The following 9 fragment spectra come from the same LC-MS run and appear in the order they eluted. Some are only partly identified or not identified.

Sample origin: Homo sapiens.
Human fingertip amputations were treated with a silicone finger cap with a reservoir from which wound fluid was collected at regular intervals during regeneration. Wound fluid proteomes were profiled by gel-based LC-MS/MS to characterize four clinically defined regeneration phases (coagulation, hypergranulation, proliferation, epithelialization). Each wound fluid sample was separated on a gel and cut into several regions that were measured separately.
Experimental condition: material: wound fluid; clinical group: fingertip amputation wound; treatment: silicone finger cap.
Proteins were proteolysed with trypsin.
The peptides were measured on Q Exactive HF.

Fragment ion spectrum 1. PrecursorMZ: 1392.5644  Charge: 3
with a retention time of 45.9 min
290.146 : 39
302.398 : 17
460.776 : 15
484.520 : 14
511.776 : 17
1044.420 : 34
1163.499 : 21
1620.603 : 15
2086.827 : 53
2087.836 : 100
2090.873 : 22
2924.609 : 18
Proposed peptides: {"NSHVGSDGSEGFHSEEDTDVDYEDDPLGDSGYASQPC(+57.02)AK picked at isotope +2": "weak"}
Precursor neutral mass: 4174.671 Da (M+2 peak)
Identified fragments:
y19(2+) 1044.420
b20 2086.827
y19 2087.836

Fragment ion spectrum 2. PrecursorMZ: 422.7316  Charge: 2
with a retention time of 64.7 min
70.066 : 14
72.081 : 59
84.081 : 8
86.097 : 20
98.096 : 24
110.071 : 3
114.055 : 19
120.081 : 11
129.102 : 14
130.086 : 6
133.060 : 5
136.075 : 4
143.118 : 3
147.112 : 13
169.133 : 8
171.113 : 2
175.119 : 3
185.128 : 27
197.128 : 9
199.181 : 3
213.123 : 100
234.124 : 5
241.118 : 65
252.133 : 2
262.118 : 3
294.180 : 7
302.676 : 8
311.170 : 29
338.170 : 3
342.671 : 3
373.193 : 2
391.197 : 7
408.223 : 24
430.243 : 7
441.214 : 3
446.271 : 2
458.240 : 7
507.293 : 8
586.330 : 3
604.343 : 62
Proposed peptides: {"(+26.02)-VDPVNFK": "strong"}
Monoisotopic mass: 843.4491 Da
Precursor neutral mass: 843.449 Da
Identified fragments:
imm(P) 70.066
imm(V) 72.081
imm(K-NH3) 84.081
a1 98.096
imm(F) 120.081
y1-H2O 129.102
y1-NH3 130.086
y1 147.112
internal PV-CO 169.133
internal PV 197.128
a2 213.123
internal NF-CO 234.124
b2 241.118
internal NF 262.118
y2 294.180
y5(2+) 302.676
internal PVN 311.170
b3 338.170
y3-NH3 391.197
y3 408.223
internal PVNF 458.240
y4 507.293
y5 604.343

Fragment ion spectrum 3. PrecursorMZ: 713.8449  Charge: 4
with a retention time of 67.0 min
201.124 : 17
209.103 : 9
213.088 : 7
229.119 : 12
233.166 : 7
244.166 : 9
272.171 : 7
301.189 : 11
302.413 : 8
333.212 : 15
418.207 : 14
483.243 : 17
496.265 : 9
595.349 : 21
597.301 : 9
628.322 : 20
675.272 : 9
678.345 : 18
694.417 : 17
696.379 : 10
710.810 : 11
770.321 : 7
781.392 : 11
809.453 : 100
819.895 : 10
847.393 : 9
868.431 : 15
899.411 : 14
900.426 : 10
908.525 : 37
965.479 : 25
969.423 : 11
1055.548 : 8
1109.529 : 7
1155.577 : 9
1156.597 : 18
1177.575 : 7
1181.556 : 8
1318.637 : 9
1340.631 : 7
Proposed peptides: {"LVRPEVDVM(+15.99)C(+57.02)TAFHDNEETFLK(+58.01)K": "very weak"}
Precursor neutral mass: 2851.350 Da
Identified fragments:
y2 333.212
b5 595.349
b6 694.417
b7 809.453
y14(2+) 899.411
b8 908.525
b9 1055.548
y9 1181.556
y10 1318.637

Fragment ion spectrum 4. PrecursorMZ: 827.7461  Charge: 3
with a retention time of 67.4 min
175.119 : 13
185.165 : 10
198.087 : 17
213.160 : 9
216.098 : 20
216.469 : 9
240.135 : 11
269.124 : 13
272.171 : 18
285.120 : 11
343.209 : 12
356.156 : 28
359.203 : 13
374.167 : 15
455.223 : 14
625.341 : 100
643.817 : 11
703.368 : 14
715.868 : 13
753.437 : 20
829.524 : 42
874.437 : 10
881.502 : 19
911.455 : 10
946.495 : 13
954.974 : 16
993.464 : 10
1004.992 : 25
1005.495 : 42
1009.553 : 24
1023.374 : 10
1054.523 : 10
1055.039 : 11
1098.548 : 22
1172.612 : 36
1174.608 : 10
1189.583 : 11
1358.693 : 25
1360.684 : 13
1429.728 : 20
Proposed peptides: no reliable match
Precursor neutral mass: 2480.216 Da

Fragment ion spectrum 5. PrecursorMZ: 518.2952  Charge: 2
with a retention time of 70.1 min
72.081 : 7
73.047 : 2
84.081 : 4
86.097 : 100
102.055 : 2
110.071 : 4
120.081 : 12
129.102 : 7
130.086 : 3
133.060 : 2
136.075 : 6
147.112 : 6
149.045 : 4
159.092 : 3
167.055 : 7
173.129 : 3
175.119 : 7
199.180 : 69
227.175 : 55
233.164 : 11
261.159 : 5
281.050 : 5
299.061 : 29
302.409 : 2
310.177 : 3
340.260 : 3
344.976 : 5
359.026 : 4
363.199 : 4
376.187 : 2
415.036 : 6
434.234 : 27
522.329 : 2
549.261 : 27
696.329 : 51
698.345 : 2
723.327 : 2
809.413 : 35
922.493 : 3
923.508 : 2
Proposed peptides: {"ILLT(+27.99)FSTGR": "very weak", "ILLTFS(+27.99)TGR": "very weak", "ILLTFST(+27.99)GR": "very weak"}
The site of the modification is ambiguous.
Source protein: Matrix metalloproteinase-16 (MMP16, P51512)
Precursor neutral mass: 1034.576 Da
Identified fragments for the leading candidate:
imm(L/I) 86.097
imm(F) 120.081
y1 175.119
a2 199.180
b2 227.175
b3 340.260
y6 696.329
y7 809.413
y8 922.493

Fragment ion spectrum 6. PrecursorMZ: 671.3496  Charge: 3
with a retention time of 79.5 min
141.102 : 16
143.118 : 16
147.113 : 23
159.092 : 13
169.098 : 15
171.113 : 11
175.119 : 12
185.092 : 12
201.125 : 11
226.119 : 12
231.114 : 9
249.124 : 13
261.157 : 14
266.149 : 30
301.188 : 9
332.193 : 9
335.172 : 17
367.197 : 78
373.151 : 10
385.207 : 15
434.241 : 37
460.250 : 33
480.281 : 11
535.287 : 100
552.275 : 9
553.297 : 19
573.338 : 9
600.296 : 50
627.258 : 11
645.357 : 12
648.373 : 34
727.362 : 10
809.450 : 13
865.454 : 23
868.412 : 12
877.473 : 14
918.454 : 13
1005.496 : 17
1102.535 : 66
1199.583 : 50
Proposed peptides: {"(+26.02)-AAPSVTLFPPSSEELQANK": "strong"}
Monoisotopic mass: 2011.0262 Da
Precursor neutral mass: 2011.027 Da
Identified fragments:
a2 141.102
y1 147.113
b2 169.098
internal PS 185.092
internal VT 201.125
y2 261.157
b3 266.149
y3 332.193
b4-H2O 335.172
internal PSVT 385.207
b5-H2O 434.241
y4 460.250
b6-H2O 535.287
b6 553.297
y5 573.338
y11(2+) 600.296
internal PPSSEE 627.258
internal PSVTLF 645.357
b7-H2O 648.373
y8 918.454
y9 1005.496
y10 1102.535
y11 1199.583

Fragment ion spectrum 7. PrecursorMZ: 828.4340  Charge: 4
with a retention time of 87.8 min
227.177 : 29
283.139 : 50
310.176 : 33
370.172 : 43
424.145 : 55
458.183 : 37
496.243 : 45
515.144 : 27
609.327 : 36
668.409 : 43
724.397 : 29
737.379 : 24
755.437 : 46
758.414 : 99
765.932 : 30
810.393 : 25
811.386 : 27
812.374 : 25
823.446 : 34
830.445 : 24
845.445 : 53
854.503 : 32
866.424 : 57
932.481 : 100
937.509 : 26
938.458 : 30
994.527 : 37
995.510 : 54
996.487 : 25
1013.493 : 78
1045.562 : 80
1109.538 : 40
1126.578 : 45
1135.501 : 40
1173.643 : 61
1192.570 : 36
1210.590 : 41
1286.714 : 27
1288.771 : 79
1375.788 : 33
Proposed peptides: {"IITHPNFN(+0.98)GNTLDNDIMLIKLSSPATLNSR": "strong"}
Monoisotopic mass: 3309.7027 Da
Source protein: Trypsin (P00761)
Precursor neutral mass: 3309.707 Da
Identified fragments:
b2 227.177
y7 758.414
y14(2+) 765.932
b7 823.446
y8 845.445
y9 932.481
b8 938.458
y18(2+) 994.527
b9 995.510
y10 1045.562
b10 1109.538
y11 1173.643
b11-H2O 1192.570
b11 1210.590

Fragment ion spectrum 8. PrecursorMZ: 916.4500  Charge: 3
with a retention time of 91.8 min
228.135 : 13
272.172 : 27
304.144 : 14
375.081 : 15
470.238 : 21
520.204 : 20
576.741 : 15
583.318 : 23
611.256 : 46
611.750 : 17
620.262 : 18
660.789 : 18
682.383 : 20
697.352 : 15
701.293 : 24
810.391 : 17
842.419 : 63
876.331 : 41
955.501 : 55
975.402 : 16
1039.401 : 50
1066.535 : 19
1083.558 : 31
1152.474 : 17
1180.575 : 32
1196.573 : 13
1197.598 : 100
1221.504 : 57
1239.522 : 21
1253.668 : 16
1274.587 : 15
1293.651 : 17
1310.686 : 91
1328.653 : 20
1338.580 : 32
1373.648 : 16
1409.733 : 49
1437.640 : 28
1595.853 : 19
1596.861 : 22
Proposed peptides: {"RM(+15.99)PC(+57.02)AEDYLSVVLNQLC(+57.02)VLH(+57.02)EK": "weak", "RM(+15.99)PC(+57.02)AEDYLSVVLNQLC(+57.02)VLHE(+57.02)K": "very weak"}
The site of the modification is ambiguous.
Precursor neutral mass: 2746.328 Da
Identified fragments for the leading candidate:
internal LN 228.135
b2 304.144
y3 470.238
b8(2+) 520.204
b9(2+) 576.741
y4 583.318
b10-H2O(2+) 611.256
b10-NH3(2+) 611.750
b10(2+) 620.262
b11-H2O(2+) 660.789
y5 682.383
y6 842.419
b7 876.331
y7 955.501
b8-CH4SO 975.402
b8 1039.401
y8-NH3 1066.535
y8 1083.558
b9 1152.474
y9-NH3 1180.575
y9 1197.598
b10-H2O 1221.504
b10 1239.522
b11-CH4SO 1274.587
y10-NH3 1293.651
y10 1310.686
b11 1338.580
b12-CH4SO 1373.648
y11 1409.733
b12 1437.640
y13 1595.853
y13+i 1596.861

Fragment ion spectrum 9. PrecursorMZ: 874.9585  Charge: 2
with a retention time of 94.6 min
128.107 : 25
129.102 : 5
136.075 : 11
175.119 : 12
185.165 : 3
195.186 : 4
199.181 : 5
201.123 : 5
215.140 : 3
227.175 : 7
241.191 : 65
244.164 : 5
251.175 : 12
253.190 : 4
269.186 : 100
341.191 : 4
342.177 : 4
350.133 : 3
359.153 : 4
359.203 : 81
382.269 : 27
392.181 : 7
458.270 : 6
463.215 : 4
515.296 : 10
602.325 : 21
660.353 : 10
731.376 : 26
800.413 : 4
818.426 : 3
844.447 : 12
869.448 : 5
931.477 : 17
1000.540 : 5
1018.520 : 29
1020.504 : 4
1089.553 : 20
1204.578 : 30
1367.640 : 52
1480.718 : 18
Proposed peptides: {"(+42.01)-LLIYDASSLESGVPSR": "moderate"}
Precursor neutral mass: 1747.902 Da
Identified fragments:
a1 128.107
imm(Y) 136.075
y1 175.119
internal LI-CO 199.181
internal SL 201.123
internal LI 227.175
a2 241.191
b2-H2O 251.175
b2 269.186
y3-H2O 341.191
y3-NH3 342.177
internal YDA 350.133
y3 359.203
b3 382.269
internal IYD 392.181
y4 458.270
internal IYDA 463.215
y5 515.296
y6 602.325
b5 660.353
y7 731.376
b7-H2O 800.413
b7 818.426
y8 844.447
y9 931.477
b9-H2O 1000.540
y10 1018.520
y11 1089.553
y12 1204.578
y13 1367.640
y14 1480.718